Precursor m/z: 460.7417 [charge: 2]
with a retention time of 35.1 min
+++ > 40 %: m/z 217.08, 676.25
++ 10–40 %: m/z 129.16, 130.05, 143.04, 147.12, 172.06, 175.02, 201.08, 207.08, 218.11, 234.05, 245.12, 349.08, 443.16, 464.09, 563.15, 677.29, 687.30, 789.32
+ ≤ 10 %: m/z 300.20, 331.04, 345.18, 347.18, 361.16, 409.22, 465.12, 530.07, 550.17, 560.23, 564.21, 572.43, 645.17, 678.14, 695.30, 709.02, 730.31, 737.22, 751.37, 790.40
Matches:
  MILVDDSK - 0.99
Elemental formula: C39H69N9O14S | Precursor mass error: +0.4 ppm | Cleavages seen: 7 of 7 | Neutral mass: 919.469 Da | Residues whose order the peaks leave open: none
What each peak is: 129.16 [y1-H2O]; 147.12 [y1]; 217.08 [a2]; 234.05 [y2]; 245.12 [b2]; 331.04 [y3-H2O]; 349.08 [y3]; 464.09 [y4]; 563.15 [y5]; 564.21 [y5 isotope]; 676.25 [y6]; 677.29 [y6 isotope]; 687.30 [b6]; 789.32 [y7]; 790.40 [y7 isotope]

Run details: Sample organism: Xenopus laevis. Recorded for this sample: material: egg extract; extract: biotinylated H3.3 N-terminal tail peptide pull-down, streptavidin beads. Digestion enzyme: trypsin. These are HCD spectra acquired on Orbitrap Fusion. Fragment m/z values are accurate only to about 0.5.